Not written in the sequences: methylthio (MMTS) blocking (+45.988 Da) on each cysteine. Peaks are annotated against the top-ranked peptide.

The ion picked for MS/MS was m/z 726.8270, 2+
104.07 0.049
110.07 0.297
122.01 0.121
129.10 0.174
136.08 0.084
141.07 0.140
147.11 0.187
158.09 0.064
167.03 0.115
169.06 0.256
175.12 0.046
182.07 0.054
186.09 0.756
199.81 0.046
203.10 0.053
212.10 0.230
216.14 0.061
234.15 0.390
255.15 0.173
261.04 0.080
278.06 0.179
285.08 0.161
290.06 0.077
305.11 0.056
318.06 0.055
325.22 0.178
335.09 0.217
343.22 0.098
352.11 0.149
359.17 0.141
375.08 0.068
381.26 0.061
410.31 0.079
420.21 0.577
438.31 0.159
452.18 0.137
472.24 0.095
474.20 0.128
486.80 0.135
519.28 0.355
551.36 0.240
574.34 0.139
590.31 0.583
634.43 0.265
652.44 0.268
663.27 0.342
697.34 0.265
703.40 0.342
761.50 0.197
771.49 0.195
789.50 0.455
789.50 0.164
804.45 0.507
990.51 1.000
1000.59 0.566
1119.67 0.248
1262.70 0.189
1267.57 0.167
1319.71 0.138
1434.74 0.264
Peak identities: y1 at 147.11; y2 at 234.15; y4 at 420.21; y5 at 519.28; y6 at 590.31; y7 at 703.40; y8 at 804.45; y10 at 990.51; y12 at 1267.57; b2 at 186.09; b3 at 335.09; y1-H2O at 129.10; y2-H2O at 216.14; b2-NH3 at 169.06; b3-NH3 at 318.06; a2 at 158.09; int(CQ) at 278.06
Candidate: ANCQGETLAVADSK
P(correct): 99%
Could also be: none found
Formula: C57H97N17O23S2
Calculated monoisotopic mass: 1451.6385 Da
Mass error: +0.7 ppm
Share of listed intensity explained: 45%
Backbone bonds with an ion: 10 of 13
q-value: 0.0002
Protein's organism: Arabidopsis thaliana
Measured neutral mass: 1451.639 Da

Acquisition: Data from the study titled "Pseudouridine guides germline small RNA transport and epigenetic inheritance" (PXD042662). Species: Arabidopsis thaliana. Sample details: extract: anti-GFP immunoprecipitation. Protease for the digest: trypsin. The instrument was Orbitrap Exploris 480.